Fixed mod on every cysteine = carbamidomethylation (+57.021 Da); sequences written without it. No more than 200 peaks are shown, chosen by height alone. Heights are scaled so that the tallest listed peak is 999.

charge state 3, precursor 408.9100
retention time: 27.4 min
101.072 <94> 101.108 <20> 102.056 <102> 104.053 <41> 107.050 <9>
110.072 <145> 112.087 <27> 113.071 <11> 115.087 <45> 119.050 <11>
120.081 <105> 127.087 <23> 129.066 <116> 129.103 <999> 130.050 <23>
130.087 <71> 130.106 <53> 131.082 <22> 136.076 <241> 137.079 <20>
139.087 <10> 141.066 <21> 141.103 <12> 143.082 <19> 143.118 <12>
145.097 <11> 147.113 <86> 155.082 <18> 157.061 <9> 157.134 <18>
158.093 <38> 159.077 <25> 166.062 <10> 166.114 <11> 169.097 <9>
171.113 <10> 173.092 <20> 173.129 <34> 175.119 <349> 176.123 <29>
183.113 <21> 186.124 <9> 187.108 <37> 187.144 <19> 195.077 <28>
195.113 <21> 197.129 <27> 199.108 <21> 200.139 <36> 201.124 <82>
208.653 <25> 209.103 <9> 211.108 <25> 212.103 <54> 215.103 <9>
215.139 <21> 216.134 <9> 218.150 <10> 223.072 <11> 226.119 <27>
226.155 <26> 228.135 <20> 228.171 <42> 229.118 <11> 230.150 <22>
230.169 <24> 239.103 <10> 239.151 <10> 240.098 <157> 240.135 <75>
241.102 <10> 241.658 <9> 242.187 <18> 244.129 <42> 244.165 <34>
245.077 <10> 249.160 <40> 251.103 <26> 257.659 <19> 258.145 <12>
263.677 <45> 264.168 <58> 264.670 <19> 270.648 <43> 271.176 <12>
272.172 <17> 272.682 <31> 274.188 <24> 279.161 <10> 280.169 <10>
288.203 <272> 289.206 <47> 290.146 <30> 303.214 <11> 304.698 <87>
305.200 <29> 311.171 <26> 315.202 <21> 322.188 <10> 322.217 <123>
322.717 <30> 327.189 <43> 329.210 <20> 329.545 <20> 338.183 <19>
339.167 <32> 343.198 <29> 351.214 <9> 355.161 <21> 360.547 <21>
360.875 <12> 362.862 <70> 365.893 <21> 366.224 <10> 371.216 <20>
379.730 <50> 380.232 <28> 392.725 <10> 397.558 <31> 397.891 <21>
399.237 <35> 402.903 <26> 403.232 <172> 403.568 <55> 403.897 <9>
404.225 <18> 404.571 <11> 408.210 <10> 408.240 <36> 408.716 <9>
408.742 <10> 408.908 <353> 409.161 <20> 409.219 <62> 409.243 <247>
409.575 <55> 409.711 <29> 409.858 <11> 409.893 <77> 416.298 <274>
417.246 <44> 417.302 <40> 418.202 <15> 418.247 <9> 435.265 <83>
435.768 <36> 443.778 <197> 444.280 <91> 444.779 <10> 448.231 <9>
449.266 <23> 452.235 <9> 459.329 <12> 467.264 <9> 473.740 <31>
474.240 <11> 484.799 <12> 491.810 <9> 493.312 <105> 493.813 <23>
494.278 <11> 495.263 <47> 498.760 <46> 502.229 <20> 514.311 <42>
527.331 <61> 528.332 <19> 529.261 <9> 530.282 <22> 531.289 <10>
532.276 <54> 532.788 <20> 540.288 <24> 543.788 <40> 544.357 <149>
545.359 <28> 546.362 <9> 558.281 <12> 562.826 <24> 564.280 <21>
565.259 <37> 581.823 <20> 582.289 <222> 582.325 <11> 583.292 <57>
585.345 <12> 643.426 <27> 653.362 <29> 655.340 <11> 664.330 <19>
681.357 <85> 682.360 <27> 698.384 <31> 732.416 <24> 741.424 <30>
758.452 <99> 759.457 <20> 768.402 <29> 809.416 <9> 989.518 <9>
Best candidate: [-17.0265]-QQVKDVQKLR, highly likely
Mass error: +7.8 ppm | Bonds covered: 8 of 9 | From protein: Ribosome biogenesis protein BRX1 homolog (BRIX1, Q8TDN6) | Order not shown by the fragments: Q1-Q2
Peak annotations: 408.91: precursor³⁺ | 175.12: y1 | 416.30: y3 | 288.20: y2 | 409.24: precursor³⁺ iso1 | 582.29: b5 | 443.78: y7²⁺ | 403.23: precursor-NH3³⁺ | 240.10: b2 | 544.36: y4 | 322.22: y5²⁺ | 493.31: y8²⁺ | 758.45: y6 | 101.07: immonium Q | 444.28: y7²⁺ iso1 | 681.36: b6 | 435.27: y7-NH3²⁺ | 527.33: y4-NH3 | 264.17: y4-NH3²⁺ | 583.29: b5 iso1 | 403.57: precursor-NH3³⁺ iso1 | 409.58: precursor³⁺ iso2 | 212.10: a2 | 379.73: y6²⁺ | 289.21: y2 iso1 | 228.17: internal VK | 244.13: internal KD | 417.30: y3 iso1 | 158.09: y1-NH3 | 565.26: b5-NH3 | 187.11: internal DV-CO | 200.14: y3-NH3²⁺ | 435.77: y7-NH3²⁺ iso1 | 339.17: b3 | 272.68: y4²⁺ | 322.72: y5²⁺ iso1 | 741.42: y6-NH3 | 176.12: y1 iso1 | 343.20: internal VKD | 653.36: a6 | 545.36: y4 iso1 | 380.23: y6²⁺ iso1 | 112.09: immonium R-NH3 | 682.36: b6 iso1 | 643.43: y5 | 311.17: a3 | 402.90: precursor-H2O³⁺ | 208.65: y3²⁺ | 493.81: y8²⁺ iso1 | 564.28: b5-H2O | 329.21: y8³⁺ | 371.22: y6-NH3²⁺ | 228.14: internal QV | 759.46: y6 iso1 | 329.55: y8³⁺ iso1 | 101.11: immonium K | 264.67: y4-NH3²⁺ iso1 | 528.33: y4-NH3 iso1 | 664.33: b6-NH3 | 242.19: internal KL | 271.18: y2-NH3 | 484.80: y8-NH3²⁺ | 223.07: b2-NH3 | 444.78: y7²⁺ iso2 | 241.10: b2 iso1 | 216.13: internal KD-CO | 467.26: b4 | 215.10: internal DV | 546.36: y4 iso2 | 809.42: b7

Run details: The sample originates from Homo sapiens. Sample details: strain: K562; material: nuclear fraction; extract: total protein; method: nanoLC-MS/MS Q Exactive Plus, data-dependent. The enzyme used for digestion was trypsin. Tandem mass spectra were obtained by HCD.